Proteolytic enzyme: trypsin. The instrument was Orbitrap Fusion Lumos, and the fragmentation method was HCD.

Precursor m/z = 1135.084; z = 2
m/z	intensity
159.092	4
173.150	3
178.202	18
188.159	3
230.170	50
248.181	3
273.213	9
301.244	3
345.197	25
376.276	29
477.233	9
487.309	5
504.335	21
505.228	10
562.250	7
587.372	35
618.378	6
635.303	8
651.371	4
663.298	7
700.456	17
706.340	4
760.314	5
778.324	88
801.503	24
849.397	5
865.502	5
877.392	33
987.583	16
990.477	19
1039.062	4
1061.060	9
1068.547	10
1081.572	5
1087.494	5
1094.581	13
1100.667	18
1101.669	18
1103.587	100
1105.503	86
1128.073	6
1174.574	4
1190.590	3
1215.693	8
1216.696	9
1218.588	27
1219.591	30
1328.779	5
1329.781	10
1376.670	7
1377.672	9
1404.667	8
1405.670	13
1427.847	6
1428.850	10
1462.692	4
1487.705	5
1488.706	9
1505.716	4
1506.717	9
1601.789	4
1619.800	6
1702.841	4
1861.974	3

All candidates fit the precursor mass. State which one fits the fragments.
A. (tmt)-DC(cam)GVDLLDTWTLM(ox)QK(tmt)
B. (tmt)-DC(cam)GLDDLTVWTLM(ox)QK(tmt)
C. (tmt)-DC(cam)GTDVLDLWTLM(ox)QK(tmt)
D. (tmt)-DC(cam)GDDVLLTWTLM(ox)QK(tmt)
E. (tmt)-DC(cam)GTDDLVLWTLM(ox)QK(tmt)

C - (tmt)-DC(cam)GTDVLDLWTLM(ox)QK(tmt).

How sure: 99%
Annotated peaks: 778.324 b5; 1105.503 b8; 230.170 tag ion; 587.372 y3-CH4SO; 877.392 b6; 1219.591 b9 13C; 376.276 y1; 1218.588 b9; 345.197 b1; 801.503 y5-CH4SO; 504.335 y2; 990.477 b7; 1101.669 y7-CH4SO 13C; 1100.667 y7-CH4SO; 700.456 y4-CH4SO; 987.583 y6-CH4SO; 1405.670 b10 13C; 505.228 b2; 1428.850 y10-CH4SO 13C; 1216.696 y8-CH4SO 13C; 477.233 a2; 1377.672 a10 13C; 635.303 a4; 1404.667 b10; 1215.693 y8-CH4SO; 663.298 b4; 1376.670 a10; 562.250 b3; 1427.847 y10-CH4SO; 487.309 y2-NH3; 1328.779 y9-CH4SO; 865.502 y5; 849.397 a6; 760.314 b5-H2O; 1487.705 b11-H2O; 1087.494 b8-H2O; 159.092 W immonium; 651.371 y3; 1505.716 b11; 1190.590 a9